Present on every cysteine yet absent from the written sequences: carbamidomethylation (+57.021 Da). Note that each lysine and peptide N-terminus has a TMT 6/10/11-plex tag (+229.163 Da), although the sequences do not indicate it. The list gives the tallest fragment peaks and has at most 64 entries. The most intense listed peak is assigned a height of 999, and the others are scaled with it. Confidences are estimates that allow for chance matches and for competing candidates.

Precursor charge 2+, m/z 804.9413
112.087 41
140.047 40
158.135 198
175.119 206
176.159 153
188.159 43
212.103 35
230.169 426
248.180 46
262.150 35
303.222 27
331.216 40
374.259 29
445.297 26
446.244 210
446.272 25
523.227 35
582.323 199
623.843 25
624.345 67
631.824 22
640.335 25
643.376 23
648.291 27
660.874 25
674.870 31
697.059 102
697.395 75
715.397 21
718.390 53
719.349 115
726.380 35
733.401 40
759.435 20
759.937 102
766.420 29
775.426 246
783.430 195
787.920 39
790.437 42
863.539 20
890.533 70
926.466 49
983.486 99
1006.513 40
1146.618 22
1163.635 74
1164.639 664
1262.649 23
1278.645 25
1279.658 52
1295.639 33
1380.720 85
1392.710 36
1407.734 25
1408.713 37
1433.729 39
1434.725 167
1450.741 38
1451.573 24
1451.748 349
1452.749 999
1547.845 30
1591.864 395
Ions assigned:
175.12 → y1 +R
262.15 → y2 +S
523.23 → y4 +CT
719.35 → y6 +PV
1163.64 → y8 +SK
582.32 → y8++
331.22 → b1 +T
446.24 → b2 +D
890.53 → b4 +SK
623.84 → b7++ +PVC
1146.62 → y8-NH3
303.22 → a1
112.09 → Imm-R-NH3
230.17 → tag ion
Peptide call: TDSKPVCTSR
Conf.: 99%
Modified residues: only the fixed ones | Formula: C61[13C]8H119N17[15N]2O22S | Error: -1.6 ppm | Matched intensity: 23% | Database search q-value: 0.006

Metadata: Material from Nematostella vectensis was analysed. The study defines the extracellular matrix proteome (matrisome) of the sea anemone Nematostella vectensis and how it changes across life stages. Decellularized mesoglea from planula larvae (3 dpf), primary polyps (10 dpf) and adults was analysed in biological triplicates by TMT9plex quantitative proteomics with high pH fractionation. Peptides were generated by digestion with trypsin. The peptides were measured on Q Exactive.